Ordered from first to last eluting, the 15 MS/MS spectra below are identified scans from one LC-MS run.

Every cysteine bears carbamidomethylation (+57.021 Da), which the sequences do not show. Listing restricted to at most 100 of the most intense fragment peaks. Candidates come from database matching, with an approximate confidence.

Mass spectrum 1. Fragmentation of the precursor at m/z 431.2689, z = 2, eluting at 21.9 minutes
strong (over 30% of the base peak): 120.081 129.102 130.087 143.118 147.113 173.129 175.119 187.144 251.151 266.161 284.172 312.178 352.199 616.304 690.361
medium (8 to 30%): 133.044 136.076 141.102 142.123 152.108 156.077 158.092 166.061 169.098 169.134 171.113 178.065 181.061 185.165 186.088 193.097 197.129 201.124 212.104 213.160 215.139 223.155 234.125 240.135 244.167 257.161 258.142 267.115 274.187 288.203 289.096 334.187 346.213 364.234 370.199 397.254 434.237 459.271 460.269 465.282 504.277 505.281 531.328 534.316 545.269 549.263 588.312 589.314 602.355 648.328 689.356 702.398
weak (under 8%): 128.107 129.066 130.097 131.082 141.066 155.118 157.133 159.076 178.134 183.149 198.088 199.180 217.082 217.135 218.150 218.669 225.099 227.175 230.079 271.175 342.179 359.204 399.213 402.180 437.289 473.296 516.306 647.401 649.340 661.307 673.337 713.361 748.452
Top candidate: LTIHLHK
Match probability: 90%
Alternative assignments: none
Modified residues: none
Precursor mass error: +0.0 ppm
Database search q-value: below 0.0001
Source protein: Ribosomal RNA large subunit methyltransferase K/L (rlmL, B4EVC6)
Precursor neutral mass: 860.523 Da
What each peak is: y1-18 129.102, y1-17 130.087, y1 147.113, a2 187.144, b2-18 197.129, b2 215.139, y2-18 266.161, y2 284.172, y3 397.254, a4 437.289, b4 465.282, y4-18 516.306, y4 534.316, y5 647.401, y6 748.452

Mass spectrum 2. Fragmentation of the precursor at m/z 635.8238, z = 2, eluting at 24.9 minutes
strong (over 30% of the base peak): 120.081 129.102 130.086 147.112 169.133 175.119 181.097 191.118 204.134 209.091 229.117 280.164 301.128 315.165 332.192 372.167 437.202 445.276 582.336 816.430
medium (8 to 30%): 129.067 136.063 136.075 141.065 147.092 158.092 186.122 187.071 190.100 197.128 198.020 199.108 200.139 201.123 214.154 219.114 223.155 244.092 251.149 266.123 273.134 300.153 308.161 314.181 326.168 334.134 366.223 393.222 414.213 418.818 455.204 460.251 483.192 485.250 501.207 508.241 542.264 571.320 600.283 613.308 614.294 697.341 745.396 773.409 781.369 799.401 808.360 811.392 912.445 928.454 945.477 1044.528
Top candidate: EPVEAYHLQGK
Match probability: 99%
Alternative assignments: none
Modified residues: none
Precursor mass error: -1.8 ppm
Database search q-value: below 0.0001
Precursor neutral mass: 1269.633 Da
What each peak is: y1-18 129.102, y1-17 130.086, immonium Y 136.075, y1 147.112, y2-18 186.122, a2 199.108, y2 204.134, b2-18 209.091, internal-VEA 300.153, b3-18 308.161, y3-18 314.181, y3-17 315.165, b3 326.168, y3 332.192, internal-AYH 372.167, internal-YHL 414.213, b4-18 437.202, y4 445.276, internal-AYHL 485.250, internal-EAYH 501.207, b5-18 508.241, y5 582.336, y6 745.396, y7-17 799.401, b7-18 808.360, y7 816.430, y8-17 928.454, y8 945.477

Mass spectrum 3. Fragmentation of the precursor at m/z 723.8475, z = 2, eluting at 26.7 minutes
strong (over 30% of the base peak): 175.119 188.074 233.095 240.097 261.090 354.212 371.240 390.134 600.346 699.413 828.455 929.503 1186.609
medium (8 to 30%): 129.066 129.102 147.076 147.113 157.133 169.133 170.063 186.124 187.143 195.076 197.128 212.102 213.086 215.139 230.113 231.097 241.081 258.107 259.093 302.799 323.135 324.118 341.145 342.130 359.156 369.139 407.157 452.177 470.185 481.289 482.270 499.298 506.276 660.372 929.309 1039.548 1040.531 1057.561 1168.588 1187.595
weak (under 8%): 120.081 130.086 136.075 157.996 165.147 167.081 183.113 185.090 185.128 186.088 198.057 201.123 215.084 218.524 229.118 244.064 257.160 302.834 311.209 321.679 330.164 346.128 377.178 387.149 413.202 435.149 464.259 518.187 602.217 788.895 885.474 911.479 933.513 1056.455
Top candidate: MEEQTEVTQPVR
Match probability: 99%
Alternative assignments: none
Modified residues: none
Precursor mass error: -1.1 ppm
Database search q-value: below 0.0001
Source protein: D-serine/D-alanine/glycine transporter (cycA, B4EYJ9)
Precursor neutral mass: 1445.680 Da
What each peak is: internal-PV-28 169.133, y1 175.119, internal-VT-18 183.113, internal-PV 197.128, internal-VT 201.123, internal-QT-18 212.102, internal-TE-18 213.086, internal-EV 229.118, internal-QT 230.113, internal-TE 231.097, a2 233.095, internal-EQ-18 240.097, internal-EE-18 241.081, y2-17 257.160, internal-EQ 258.107, internal-EE 259.093, b2 261.090, internal-TEV 330.164, internal-EQT-18 341.145, y3-17 354.212, internal-EQT 359.156, internal-EEQ-18 369.139, y3 371.240, internal-EEQ 387.149, b3 390.134, y4-18 481.289, y4-17 482.270, y4 499.298, b4 518.187, y5 600.346, b5-17 602.217, y6 699.413, y7 828.455, y8 929.503, y9-18 1039.548, y9-17 1040.531, y9 1057.561, y10-18 1168.588, y10 1186.609

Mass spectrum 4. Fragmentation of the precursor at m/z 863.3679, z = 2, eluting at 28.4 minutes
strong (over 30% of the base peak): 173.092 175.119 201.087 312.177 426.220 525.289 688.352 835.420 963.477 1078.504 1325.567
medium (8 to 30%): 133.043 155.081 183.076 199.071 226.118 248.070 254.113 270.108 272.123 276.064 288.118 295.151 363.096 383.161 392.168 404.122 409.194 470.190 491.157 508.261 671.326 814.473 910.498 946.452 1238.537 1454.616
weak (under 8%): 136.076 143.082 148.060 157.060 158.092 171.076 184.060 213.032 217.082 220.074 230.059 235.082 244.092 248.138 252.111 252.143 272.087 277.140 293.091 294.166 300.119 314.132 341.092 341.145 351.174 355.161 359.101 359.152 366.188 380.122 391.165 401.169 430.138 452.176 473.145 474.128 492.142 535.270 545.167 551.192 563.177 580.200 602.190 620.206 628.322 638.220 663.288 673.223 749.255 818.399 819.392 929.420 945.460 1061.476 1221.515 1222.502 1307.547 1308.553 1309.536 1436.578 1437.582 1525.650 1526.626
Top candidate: EAAESCDQFYVNHR
Match probability: 99%
Alternative assignments: none
Modified residues: only the fixed ones
Precursor mass error: -0.0 ppm
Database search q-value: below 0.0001
Source protein: Small ribosomal subunit protein uS2 (rpsB, B4F2D3)
Precursor neutral mass: 1724.721 Da
What each peak is: immonium C(cam) 133.043, immonium Y 136.076, internal-AA 143.082, y1-17 158.092, a2 173.092, y1 175.119, b2-18 183.076, internal-ES-18 199.071, b2 201.087, internal-ES 217.082, internal-SC-28 220.074, internal-SC-18 230.059, internal-DQ 244.092, internal-SC 248.070, internal-NH 252.111, b3-18 254.113, internal-AES-18 270.108, b3 272.123, internal-CD 276.064, internal-AES 288.118, y2-18 294.166, y2-17 295.151, y2 312.177, internal-VNH 351.174, internal-SCD 363.096, b4 401.169, internal-CDQ 404.122, y3-17 409.194, y3 426.220, b5-18 470.190, internal-SCDQ 491.157, internal-ESCD 492.142, y4-17 508.261, y4 525.289, internal-CDQF 551.192, y10^2 663.288, y5-17 671.326, y5 688.352, y6-17 818.399, y6 835.420, y7-17 946.452, y7 963.477, y8-17 1061.476, y8 1078.504, y9-17 1221.515, y9 1238.537, y10-18 1307.547, y10-17 1308.553, y10 1325.567, y11-17 1437.582, y11 1454.616, y12 1525.650

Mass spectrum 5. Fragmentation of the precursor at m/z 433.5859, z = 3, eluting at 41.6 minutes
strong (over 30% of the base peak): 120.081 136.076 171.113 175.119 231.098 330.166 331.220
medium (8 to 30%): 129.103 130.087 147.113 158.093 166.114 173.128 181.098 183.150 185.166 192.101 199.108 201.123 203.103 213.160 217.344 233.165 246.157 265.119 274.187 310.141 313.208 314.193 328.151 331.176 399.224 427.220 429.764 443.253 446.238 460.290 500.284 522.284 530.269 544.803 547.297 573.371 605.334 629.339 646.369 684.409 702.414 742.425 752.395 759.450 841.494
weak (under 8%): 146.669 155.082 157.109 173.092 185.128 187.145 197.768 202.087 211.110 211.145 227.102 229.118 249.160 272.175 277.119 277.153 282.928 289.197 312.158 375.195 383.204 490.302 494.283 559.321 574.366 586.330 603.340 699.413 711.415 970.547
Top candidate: IPTEVLVTDRR
Match probability: 99%
Alternative assignments: none
Modified residues: none
Precursor mass error: +0.4 ppm
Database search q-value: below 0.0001
Source protein: Type VI secretion system contractile sheath large subunit (PMI0748, B4ET60)
Precursor neutral mass: 1297.736 Da
What each peak is: y1-18 157.109, y1-17 158.093, y2^2 166.114, y1 175.119, a2 183.150, b2 211.145, internal-PTE-18 310.141, internal-TEV-18 312.158, y2-18 313.208, y2-17 314.193, internal-PTE 328.151, internal-TEV 330.166, y2 331.220, internal-PTEV 427.220, y7^2 429.764, internal-TEVL 443.253, y8^2 494.283, b5-18 522.284, y4-17 530.269, y9^2 544.803, y4 547.297, y5-17 629.339, y5 646.369, y6-17 742.425, y6 759.450, y7-17 841.494, y8-17 970.547

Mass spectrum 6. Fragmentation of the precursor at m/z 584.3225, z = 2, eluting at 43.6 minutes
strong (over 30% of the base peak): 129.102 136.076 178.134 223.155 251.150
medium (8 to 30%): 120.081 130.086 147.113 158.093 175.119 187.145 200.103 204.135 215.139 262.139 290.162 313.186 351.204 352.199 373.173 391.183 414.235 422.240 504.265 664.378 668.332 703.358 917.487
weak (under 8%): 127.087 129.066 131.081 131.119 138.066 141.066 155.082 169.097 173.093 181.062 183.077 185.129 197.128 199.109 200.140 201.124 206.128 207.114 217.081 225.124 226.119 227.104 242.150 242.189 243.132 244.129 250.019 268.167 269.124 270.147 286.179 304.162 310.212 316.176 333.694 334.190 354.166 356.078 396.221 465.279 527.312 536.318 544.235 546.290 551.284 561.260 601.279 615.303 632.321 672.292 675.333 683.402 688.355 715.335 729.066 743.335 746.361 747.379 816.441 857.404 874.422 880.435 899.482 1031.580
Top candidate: HITLAQLEDK
Match probability: 99%
Alternative assignments: none
Modified residues: none
Precursor mass error: +0.8 ppm
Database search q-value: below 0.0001
Source protein: Membrane protein (PMI2917, B4EZL9)
Precursor neutral mass: 1166.630 Da
What each peak is: y1-18 129.102, y1-17 130.086, y1 147.113, a2 223.155, y2-18 244.129, b2 251.150, y2 262.139, internal-LAQ 313.186, b3-18 334.190, b3 352.199, y3-18 373.173, y3 391.183, internal-TLAQ 414.235, b4 465.279, y4 504.265, b5 536.318, y5-17 615.303, y5 632.321, b6 664.378, y6 703.358, y7 816.441, y8-18 899.482, y8 917.487

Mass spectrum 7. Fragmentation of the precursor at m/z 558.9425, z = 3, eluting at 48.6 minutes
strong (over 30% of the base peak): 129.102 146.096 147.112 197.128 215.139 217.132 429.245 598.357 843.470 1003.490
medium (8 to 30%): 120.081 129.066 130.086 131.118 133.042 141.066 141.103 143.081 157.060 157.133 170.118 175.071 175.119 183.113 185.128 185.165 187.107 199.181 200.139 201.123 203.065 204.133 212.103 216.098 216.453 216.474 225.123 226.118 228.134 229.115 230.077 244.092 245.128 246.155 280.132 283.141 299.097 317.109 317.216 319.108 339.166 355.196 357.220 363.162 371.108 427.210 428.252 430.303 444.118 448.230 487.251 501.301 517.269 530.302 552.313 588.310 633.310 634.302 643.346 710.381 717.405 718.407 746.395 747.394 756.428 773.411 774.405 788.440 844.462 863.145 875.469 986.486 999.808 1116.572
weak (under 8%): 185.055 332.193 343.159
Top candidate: ELSDNLCSLRPNEK
Match probability: 99%
Alternative assignments: none
Modified residues: only the fixed ones
Precursor mass error: +0.8 ppm
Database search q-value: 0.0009
Source protein: Exoribonuclease 2 (rnb, B4EW02)
Precursor neutral mass: 1673.806 Da
What each peak is: y1-18 129.102, y1-17 130.086, immonium C(cam) 133.042, y1 147.112, a2 215.139, b2-18 225.123, y4 487.251, b11-18^2 634.302, y5 643.346, y6 756.428, y7 843.470, y8 1003.490, y9 1116.572

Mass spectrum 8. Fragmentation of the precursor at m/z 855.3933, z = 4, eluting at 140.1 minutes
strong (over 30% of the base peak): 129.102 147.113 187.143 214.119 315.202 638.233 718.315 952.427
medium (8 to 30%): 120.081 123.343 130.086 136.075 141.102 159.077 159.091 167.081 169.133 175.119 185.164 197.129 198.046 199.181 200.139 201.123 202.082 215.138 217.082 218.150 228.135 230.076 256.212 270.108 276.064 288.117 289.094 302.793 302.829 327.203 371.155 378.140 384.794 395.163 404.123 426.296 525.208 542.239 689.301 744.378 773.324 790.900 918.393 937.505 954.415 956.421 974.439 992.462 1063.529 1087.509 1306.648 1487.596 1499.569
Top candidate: QEHFFTTTLTDATIVNIDCQMPHCQDPAK
Match probability: 90%
Alternative assignments: none
Modified residues: only the fixed ones
Precursor mass error: +0.4 ppm
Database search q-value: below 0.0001
Precursor neutral mass: 3417.544 Da
What each peak is: immonium F 120.081, y1-18 129.102, y1-17 130.086, y1 147.113, y2-18 200.139, y2-17 201.123, y2 218.150, internal-TDA-18 270.108, internal-TDA 288.117, y3 315.202, internal-IVN 327.203, b3-17 378.140, b3 395.163, internal-DCQ 404.123, b4-17 525.208, b4 542.239, internal-PHCQD 638.233, b5 689.301, y6 718.315, b6-17 773.324, y8 952.427, b24^3 954.415, b8-18 974.439, b8 992.462, b9-18 1087.509

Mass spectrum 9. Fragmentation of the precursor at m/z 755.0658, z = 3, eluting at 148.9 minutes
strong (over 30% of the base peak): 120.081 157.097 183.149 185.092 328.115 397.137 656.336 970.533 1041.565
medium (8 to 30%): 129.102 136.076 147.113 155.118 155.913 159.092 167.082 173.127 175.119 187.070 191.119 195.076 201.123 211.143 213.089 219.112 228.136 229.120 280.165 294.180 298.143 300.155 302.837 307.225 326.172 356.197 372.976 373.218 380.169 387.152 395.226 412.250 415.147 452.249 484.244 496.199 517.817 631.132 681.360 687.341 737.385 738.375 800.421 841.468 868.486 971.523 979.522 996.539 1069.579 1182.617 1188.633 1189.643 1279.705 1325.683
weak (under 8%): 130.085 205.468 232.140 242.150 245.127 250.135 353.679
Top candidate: SPIGELINNHFAGLIGQEPTR
Match probability: 99%
Alternative assignments: none
Modified residues: none
Precursor mass error: -0.0 ppm
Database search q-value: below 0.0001
Source protein: Ribosomal protein uL3 glutamine methyltransferase (prmB, B4EZH0)
Precursor neutral mass: 2262.176 Da
What each peak is: immonium F 120.081, a2 157.097, b2-18 167.082, y1 175.119, b2 185.092, internal-AGL 242.150, b3-18 280.165, internal-IGE 300.155, y3-17 356.197, y3 373.218, b5 484.244, y6 687.341, y7 800.421, y9 970.533, y10 1041.565, y11 1188.633, y11 iso1 1189.643, y12 1325.683

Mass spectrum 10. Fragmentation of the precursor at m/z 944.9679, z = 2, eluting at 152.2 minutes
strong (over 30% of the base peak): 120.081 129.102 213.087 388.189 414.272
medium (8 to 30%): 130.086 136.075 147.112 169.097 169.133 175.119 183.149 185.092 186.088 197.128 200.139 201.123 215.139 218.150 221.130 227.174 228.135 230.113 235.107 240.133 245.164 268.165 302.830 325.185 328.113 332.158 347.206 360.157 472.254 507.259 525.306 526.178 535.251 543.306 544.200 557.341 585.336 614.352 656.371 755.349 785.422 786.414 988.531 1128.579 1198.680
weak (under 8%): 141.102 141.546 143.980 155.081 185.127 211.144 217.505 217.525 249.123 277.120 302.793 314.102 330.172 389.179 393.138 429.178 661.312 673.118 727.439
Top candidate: ESDPDFPLGGFIAEPVAK
Match probability: 90%
Alternative assignments: none
Modified residues: none
Precursor mass error: -2.2 ppm
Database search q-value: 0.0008
Source protein: Lipoprotein (PMI2670, B4EY38)
Precursor neutral mass: 1887.921 Da
What each peak is: immonium F 120.081, y1-18 129.102, y1-17 130.086, y1 147.112, y2-18 200.139, y2-17 201.123, y2 218.150, internal-LGG 228.135, internal-PLG 268.165, b3-18 314.102, internal-PLGG 325.185, internal-DPD 328.113, internal-PDF 360.157, y4 414.272, internal-PLGGF 472.254, y5-18 525.306, b5-18 526.178, y5 543.306, internal-PLGGFI 585.336, y6 614.352, y7 727.439, y10 988.531, y12 1198.680

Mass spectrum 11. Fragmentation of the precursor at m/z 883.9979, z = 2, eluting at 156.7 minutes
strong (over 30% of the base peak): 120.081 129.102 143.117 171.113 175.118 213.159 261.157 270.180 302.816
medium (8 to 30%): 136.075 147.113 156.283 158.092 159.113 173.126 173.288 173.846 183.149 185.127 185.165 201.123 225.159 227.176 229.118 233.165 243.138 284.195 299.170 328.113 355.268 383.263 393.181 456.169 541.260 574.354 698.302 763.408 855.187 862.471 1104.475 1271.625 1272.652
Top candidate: AVVLLPDDQLESLLNK
Match probability: 90%
Alternative assignments: none
Modified residues: none
Precursor mass error: -0.7 ppm
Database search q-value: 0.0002
Source protein: DNA 3'-5' helicase (helD, B4EVE0)
Precursor neutral mass: 1765.981 Da
What each peak is: y1-18 129.102, a2 143.117, y1 147.113, b2 171.113, y2 261.157, b3 270.180, internal-PDD 328.113, a4 355.268, b4 383.263, internal-PDDQ 456.169, y5 574.354, internal-PDDQLE 698.302

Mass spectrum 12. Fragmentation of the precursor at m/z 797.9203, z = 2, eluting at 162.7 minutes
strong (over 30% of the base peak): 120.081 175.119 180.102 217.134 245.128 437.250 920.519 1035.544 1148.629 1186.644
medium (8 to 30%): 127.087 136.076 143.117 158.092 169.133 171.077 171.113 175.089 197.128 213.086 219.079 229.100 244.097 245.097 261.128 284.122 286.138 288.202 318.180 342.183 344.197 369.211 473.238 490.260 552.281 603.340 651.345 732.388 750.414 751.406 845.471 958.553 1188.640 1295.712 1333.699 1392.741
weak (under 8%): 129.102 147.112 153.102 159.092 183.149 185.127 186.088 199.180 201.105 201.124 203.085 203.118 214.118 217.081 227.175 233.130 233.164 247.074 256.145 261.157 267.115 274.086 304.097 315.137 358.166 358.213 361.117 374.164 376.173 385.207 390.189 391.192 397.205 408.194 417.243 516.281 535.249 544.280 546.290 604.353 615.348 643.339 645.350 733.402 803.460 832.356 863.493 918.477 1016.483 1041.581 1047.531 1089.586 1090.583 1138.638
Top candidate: AMPFIDGLVVDYVR
Match probability: 99%
Alternative assignments: none
Modified residues: none
Precursor mass error: +2.2 ppm
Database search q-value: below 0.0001
Source protein: Scaffold protein for iron-sulfur cluster assembly (sufA, B4EX51)
Precursor neutral mass: 1593.826 Da
What each peak is: immonium F 120.081, immonium Y 136.076, y1-17 158.092, a2 175.089, y1 175.119, b2 203.085, internal-IDG 286.138, internal-PFI 358.213, internal-DGLV 385.207, y3 437.250, internal-PFID 473.238, y4-17 535.249, y4 552.281, internal-PFIDGL 643.339, y5 651.345, y6 750.414, y7 863.493, y8 920.519, y9 1035.544, y10 1148.629, y12 1392.741
Likely co-fragmented peptide: IM(+15.99)FPMIISVEEIR (2+), giving b2 261.128, y2 288.202, b3 408.194, y3 417.243, y4 546.290, y6 732.388, y7 845.471, y8 958.553, y10 1186.644

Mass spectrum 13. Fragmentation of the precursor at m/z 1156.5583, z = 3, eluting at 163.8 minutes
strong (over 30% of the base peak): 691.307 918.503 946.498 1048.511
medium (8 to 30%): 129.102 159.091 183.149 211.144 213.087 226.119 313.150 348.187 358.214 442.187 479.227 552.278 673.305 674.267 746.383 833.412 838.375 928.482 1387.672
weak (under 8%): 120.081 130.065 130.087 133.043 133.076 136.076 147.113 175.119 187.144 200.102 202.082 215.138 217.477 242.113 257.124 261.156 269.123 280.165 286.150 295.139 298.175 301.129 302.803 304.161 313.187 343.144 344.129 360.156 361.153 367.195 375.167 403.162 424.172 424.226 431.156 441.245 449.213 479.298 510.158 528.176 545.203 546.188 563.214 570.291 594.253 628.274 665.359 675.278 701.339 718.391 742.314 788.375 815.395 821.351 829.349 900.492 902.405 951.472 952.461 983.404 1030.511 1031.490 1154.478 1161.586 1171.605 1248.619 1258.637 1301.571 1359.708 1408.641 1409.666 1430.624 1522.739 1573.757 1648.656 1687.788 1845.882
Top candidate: ERYPSLSLPQSEWNSATLCSLPLFPDMSNK
Match probability: 99%
Alternative assignments: none
Modified residues: only the fixed ones
Precursor mass error: -0.2 ppm
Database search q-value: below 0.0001
Source protein: UDP-4-amino-4-deoxy-L-arabinose--oxoglutarate aminotransferase (arnB, B4ETL5)
Precursor neutral mass: 3466.653 Da
What each peak is: immonium F 120.081, y1-18 129.102, y1-17 130.087, immonium C(cam) 133.043, immonium Y 136.076, y1 147.113, immonium W 159.091, internal-LP-28 183.149, internal-TL-28 187.144, internal-NS 202.082, internal-LP 211.144, internal-PD 213.087, internal-TL 215.138, internal-PQ 226.119, y2 261.156, b2-17 269.123, internal-PSL-18 280.165, b2 286.150, internal-PQS-18 295.139, internal-PSL 298.175, internal-WN 301.129, internal-PQS 313.150, internal-LCS-18 343.144, internal-PDM 344.129, y3 348.187, internal-PLF 358.214, internal-FPD 360.156, internal-LCS 361.153, internal-TLC 375.167, internal-SEW 403.162, internal-PDMS 431.156, b3 449.213, y4 479.227, internal-PDMSN 545.203, internal-PLFPD 570.291, y5 594.253, internal-PQSEW 628.274, y6 691.307, a6 718.391, internal-PQSEWN 742.314, b6 746.383, b7-18 815.395, y7-17 821.351, b7 833.412, y7 838.375, a8 918.503, b8-18 928.482, b8 946.498, b18^2 1030.511, y9-17 1031.490, y9 1048.511, y10 1161.586, b10 1171.605, y11 1248.619, b11 1258.637, b12 1387.672, y12 1408.641, y25-17^2 1409.666, b13 1573.757, b14 1687.788, b16 1845.882

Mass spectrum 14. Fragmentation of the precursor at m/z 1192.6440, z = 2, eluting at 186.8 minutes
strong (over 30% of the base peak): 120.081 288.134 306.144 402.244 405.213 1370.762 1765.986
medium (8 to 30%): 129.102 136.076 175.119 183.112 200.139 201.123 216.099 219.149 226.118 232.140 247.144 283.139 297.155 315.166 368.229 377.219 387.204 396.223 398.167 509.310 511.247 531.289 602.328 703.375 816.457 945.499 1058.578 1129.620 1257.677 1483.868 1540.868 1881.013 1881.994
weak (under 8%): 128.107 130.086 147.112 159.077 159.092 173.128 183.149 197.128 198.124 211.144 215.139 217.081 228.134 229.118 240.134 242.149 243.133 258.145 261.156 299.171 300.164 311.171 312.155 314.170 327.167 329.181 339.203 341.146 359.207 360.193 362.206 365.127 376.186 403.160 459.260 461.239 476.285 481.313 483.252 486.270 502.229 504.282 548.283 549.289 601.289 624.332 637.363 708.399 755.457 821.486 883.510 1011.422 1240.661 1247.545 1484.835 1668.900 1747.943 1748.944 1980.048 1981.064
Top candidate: GTFVVDPQGIIQAIEITAEGIGR
Match probability: 99%
Alternative assignments: none
Modified residues: none
Precursor mass error: -0.5 ppm
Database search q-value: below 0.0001
Source protein: Alkyl hydroperoxide reductase C (ahpC, B4ETU3)
Precursor neutral mass: 2383.273 Da
What each peak is: immonium F 120.081, b2 159.077, y1 175.119, internal-IT-18 197.128, internal-PQ-28 198.124, internal-IT 215.139, internal-FV-28 219.149, internal-PQ 226.118, internal-GIG 228.134, y2 232.140, internal-IQ 242.149, internal-IE 243.133, internal-FV 247.144, internal-PQG 283.139, b3-18 288.134, internal-QGI 299.171, b3 306.144, internal-VDP 312.155, internal-VVD 314.170, internal-DPQ 341.146, a4 377.219, b4-18 387.204, internal-PQGI 396.223, internal-DPQG 398.167, y4 402.244, b4 405.213, internal-FVVD 461.239, a5 476.285, b5-18 486.270, b5 504.282, internal-PQGII 509.310, y5 531.289, y6 602.328, internal-PQGIIQ 637.363, y7 703.375, y8 816.457, y9 945.499, y10 1058.578, y11 1129.620, y12-17 1240.661, y12 1257.677, y13 1370.762, y15 1540.868, y17-17 1748.944, y17 1765.986, y18 1881.013

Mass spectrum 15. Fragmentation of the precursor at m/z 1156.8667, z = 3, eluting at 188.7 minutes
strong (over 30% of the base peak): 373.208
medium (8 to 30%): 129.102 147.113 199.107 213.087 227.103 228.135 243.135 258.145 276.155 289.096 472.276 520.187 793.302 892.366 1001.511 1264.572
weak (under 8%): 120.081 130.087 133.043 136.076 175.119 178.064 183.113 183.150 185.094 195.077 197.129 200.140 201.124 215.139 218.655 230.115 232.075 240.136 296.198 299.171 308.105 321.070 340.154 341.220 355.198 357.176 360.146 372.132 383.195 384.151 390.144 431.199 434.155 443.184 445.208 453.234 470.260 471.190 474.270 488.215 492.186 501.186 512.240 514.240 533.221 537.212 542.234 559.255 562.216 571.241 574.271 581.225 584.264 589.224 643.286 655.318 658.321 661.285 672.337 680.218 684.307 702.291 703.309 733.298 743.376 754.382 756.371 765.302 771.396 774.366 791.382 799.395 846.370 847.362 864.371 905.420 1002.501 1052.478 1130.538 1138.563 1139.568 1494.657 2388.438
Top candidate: LNLEMAVTEEMIEIACQTQPDFCCLVPEK
Match probability: 99%
Alternative assignments: none
Modified residues: only the fixed ones
Precursor mass error: -0.2 ppm
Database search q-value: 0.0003
Source protein: Pyridoxine 5'-phosphate synthase (pdxJ, B4F044)
Precursor neutral mass: 3467.578 Da
What each peak is: immonium F 120.081, y1-18 129.102, y1-17 130.087, immonium C(cam) 133.043, y1 147.113, internal-VT-18 183.113, internal-PD-28 185.094, internal-VP 197.129, internal-PE-28 199.107, a2 200.140, internal-VT 201.124, internal-PD 213.087, internal-LE-28 215.139, internal-PE 227.103, b2 228.135, internal-QT 230.115, internal-AC 232.075, internal-LE 243.135, y2-18 258.145, y2 276.155, internal-CQ 289.096, internal-FC 308.105, internal-CC 321.070, b3 341.220, y3-18 355.198, internal-NLE 357.176, internal-CQT-18 372.132, y3 373.208, internal-CQT 390.144, internal-EMAV 431.199, internal-CCL 434.155, internal-LEMA 445.208, b4-17 453.234, b4 470.260, y4 472.276, internal-NLEM 488.215, internal-PDFC 520.187, internal-CCLV 533.221, internal-FCCL 581.225, y9^2 584.264, b6-17 655.318, b6 672.337, internal-PDFCC 680.218, b7-17 754.382, b7 771.396, internal-PDFCCL 793.302, y7 905.420, b9 1001.511, y8 1052.478, b10 1130.538, y10 1264.572

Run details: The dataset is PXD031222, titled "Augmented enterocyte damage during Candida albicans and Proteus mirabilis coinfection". Organisms in this study: Candida albicans and Proteus mirabilis HI4320. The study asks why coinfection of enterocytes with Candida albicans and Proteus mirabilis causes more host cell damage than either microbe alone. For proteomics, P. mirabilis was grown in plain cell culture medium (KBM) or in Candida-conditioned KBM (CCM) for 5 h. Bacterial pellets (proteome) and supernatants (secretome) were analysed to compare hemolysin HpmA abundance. Conditions of this sample: strain: HI4320; medium: KBM cell culture medium; treatment: none (unconditioned medium); time: 5 h. Digestion of the proteins employed trypsin. The experiment used Q Exactive HF as its mass spectrometer.